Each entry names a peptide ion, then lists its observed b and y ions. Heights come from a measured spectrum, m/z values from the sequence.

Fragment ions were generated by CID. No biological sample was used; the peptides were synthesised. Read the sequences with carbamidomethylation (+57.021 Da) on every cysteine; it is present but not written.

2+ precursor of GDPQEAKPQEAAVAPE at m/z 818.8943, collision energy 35
245.11	24	y2
270.11	1	b3
316.15	19	y3
398.17	1	b4
412.20	1	b8 2+
415.22	1	y4
476.23	1	b9 2+
486.26	1	y5
520.27	1	y10 2+
527.21	3	b5
557.29	1	y6
576.27	1	b11 2+
598.25	12	b6
611.79	8	b12 2+
620.31	1	y12 2+
661.32	18	b13 2+
684.34	1	y13 2+
686.34	1	y7
696.84	68	b14 2+
726.34	7	b7
732.87	15	y14 2+
745.37	9	b15 2+
790.38	1	y15 2+
823.39	1	b8
911.45	9	y9
951.45	1	b9
1039.54	4	y10
1080.50	2	b10
1110.58	3	y11
1151.53	5	b11
1222.57	7	b12
1239.62	1	y12
1321.64	49	b13
1367.68	1	y13
1392.68	100	b14
1464.73	1	y14
1489.73	1	b15

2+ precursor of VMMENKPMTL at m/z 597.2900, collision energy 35
231.12	33	b2
233.15	17	y2
295.17	1	y5 2+
352.19	2	y6 2+
362.16	11	b3
364.19	2	y3
367.17	2	b6 2+
416.72	3	y7 2+
461.24	31	y4
481.22	3	b8 2+
482.24	72	y8 2+
491.20	17	b4
531.74	39	b9 2+
547.76	25	y9 2+
589.34	45	y5
605.24	10	b5
703.38	35	y6
733.34	21	b6
830.39	2	b7
832.42	42	y7
961.43	24	b8
963.46	100	y8
1062.48	7	b9
1094.50	3	y9

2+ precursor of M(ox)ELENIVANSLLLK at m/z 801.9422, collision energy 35
260.20	5	y2
277.09	9	b2
373.28	9	y3
390.17	17	b3
429.28	1	y8 2+
486.36	7	y4
519.21	13	b4
542.84	1	y10 2+
573.40	10	y5
633.25	8	b5
663.90	2	y12 2+
687.44	26	y6
728.42	3	y13 2+
746.34	47	b6
758.48	62	y7
845.41	18	b7
857.55	100	y8
916.44	9	b8
970.63	16	y9
1030.49	5	b9
1084.67	32	y10
1117.52	5	b10
1213.72	34	y11
1230.60	5	b11
1326.80	15	y12
1343.69	7	b12
1455.84	1	y13
1456.77	8	b13

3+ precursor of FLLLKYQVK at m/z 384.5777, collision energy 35
147.11	1	y1
187.62	1	y3 2+
246.18	1	y2
261.16	11	b2
269.16	1	y4 2+
308.22	1	b5 2+
333.20	2	y5 2+
374.24	2	y3
374.24	2	b3
389.74	2	y6 2+
389.75	2	b6 2+
446.29	100	y7 2+
453.78	1	b7 2+
487.33	1	b4
502.83	17	y8 2+
503.31	17	b8 2+
537.30	3	y4
615.42	1	b5
665.40	2	y5
778.48	1	y6
778.49	1	b6
906.54	1	b7

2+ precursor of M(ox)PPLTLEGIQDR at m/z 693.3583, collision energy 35
245.10	3	b2
290.15	2	y2
342.15	2	b3
359.18	1	y6 2+
415.72	1	y7 2+
418.20	11	y3
455.23	8	b4
466.25	1	y8 2+
522.79	1	y9 2+
531.29	4	y4
556.28	4	b5
571.31	100	y10 2+
588.31	36	y5
619.84	25	y11 2+
669.36	7	b6
717.35	33	y6
798.41	7	b7
830.44	25	y7
855.43	1	b8
931.48	49	y8
968.51	5	b9
1044.57	10	y9
1096.57	1	b10
1141.62	47	y10
1211.60	3	b11
1238.67	3	y11

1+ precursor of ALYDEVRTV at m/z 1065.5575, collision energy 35
348.19	1	b3
375.24	11	y3
463.22	4	b4
474.30	60	y4
592.26	8	b5
603.35	100	y5
691.33	8	b6
718.37	8	y6
847.43	58	b7
881.44	7	y7
948.48	19	b8
994.52	2	y8

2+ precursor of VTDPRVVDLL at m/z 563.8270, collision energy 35
201.12	17	b2
245.19	10	y2
316.15	11	b3
360.21	5	y3
384.22	1	b7 2+
406.26	2	y7 2+
413.20	2	b4
441.74	10	b8 2+
459.28	3	y4
463.77	5	y8 2+
498.28	100	b9 2+
514.29	6	y9 2+
569.30	1	b5
668.37	9	b6
714.45	1	y6
767.44	19	b7
811.50	42	y7
882.47	21	b8
926.53	34	y8
995.55	25	b9
1027.58	3	y9

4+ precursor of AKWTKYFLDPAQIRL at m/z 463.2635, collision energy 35
132.10	1	y1
193.61	1	b3 2+
200.14	2	b2
201.15	3	y3 2+
244.14	1	b4 2+
260.15	1	b6 3+
265.18	10	y4 2+
288.20	6	y2
300.70	1	y5 2+
308.18	1	b5 2+
309.17	1	b7 3+
349.22	8	y6 2+
385.21	5	b9 3+
386.22	1	b3
401.29	43	y3
406.73	2	y7 2+
417.56	61	b10 3+
441.24	66	b11 3+
455.26	1	y11 3+
483.92	32	b12 3+
487.27	2	b4
519.79	3	b8 2+
529.35	100	y4
536.81	1	y9 2+
550.97	2	y13 3+
573.65	7	b14 3+
577.31	54	b9 2+
593.67	1	y14 3+
600.38	1	y5
615.36	1	b5
618.34	1	y10 2+
625.83	58	b10 2+
661.35	60	b11 2+
682.39	1	y11 2+
697.44	2	y6
725.38	10	b12 2+
732.91	1	y12 2+
778.42	1	b6
812.46	1	y7
925.49	1	b7
925.55	1	y8
1038.58	1	b8
1153.60	1	b9

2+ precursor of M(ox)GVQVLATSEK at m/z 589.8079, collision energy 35
205.06	11	b2
268.14	1	y5 2+
276.16	9	y2
304.13	35	b3
363.19	13	y3
432.19	10	b4
438.25	1	y8 2+
464.24	21	y4
487.78	4	y9 2+
516.29	1	y10 2+
531.26	18	b5
535.27	36	y5
644.34	11	b6
648.36	50	y6
715.38	8	b7
747.42	35	y7
816.43	5	b8
875.48	100	y8
903.46	1	b9
974.55	8	y9
1031.57	4	y10
1032.50	4	b10

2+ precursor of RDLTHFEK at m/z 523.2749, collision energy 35
147.11	1	y1
243.64	1	b4 2+
272.14	7	b2
276.16	10	y2
312.17	19	b5 2+
331.17	1	y5 2+
385.70	19	b6 2+
423.22	23	y3
445.22	1	y7 2+
450.22	100	b7 2+
486.27	11	b4
560.28	6	y4
623.33	46	b5
661.33	2	y5
770.39	41	b6
774.41	7	y6
889.44	3	y7
899.44	39	b7